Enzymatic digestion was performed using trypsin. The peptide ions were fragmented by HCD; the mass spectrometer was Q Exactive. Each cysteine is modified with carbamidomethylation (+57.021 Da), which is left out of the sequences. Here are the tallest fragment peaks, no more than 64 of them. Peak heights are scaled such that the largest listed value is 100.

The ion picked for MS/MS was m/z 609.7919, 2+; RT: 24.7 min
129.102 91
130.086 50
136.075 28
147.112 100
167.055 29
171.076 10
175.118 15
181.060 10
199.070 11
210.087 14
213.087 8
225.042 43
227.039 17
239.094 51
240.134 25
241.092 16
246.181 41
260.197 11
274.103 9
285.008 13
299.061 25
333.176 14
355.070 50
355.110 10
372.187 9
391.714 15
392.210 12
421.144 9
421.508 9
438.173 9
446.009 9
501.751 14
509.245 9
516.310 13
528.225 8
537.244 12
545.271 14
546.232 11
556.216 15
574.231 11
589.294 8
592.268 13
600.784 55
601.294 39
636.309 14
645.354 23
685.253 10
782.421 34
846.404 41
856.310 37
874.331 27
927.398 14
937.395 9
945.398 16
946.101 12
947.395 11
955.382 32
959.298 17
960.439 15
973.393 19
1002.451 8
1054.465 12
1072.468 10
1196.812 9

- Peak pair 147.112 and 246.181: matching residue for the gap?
  The gap amounts to 99.069; the matching residue is valine (V) at residue mass 99.068.

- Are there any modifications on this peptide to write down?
  No, there is none to report.

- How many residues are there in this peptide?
  The peptide is 11 residues long.

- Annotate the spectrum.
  {"147.112": "y1", "246.181": "y2", "516.310": "y5", "645.354": "y6", "782.421": "y7", "391.714": "y7++", "501.751": "y9++", "545.271": "y10++", "274.103": "b3", "574.231": "b5", "874.331": "b8", "973.393": "b9", "1072.468": "b10", "129.102": "y1-H2O", "130.086": "y1-NH3", "199.070": "b2-H2O", "556.216": "b5-H2O", "685.253": "b6-H2O", "856.310": "b8-H2O", "955.382": "b9-H2O", "1054.465": "b10-H2O", "528.225": "b10-NH3++", "546.232": "a5", "600.784": "prec-H2O++", "438.173": "HENG internal", "136.075": "imm. Y"}

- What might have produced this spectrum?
  ESGYHENGVVK (confidence 99%)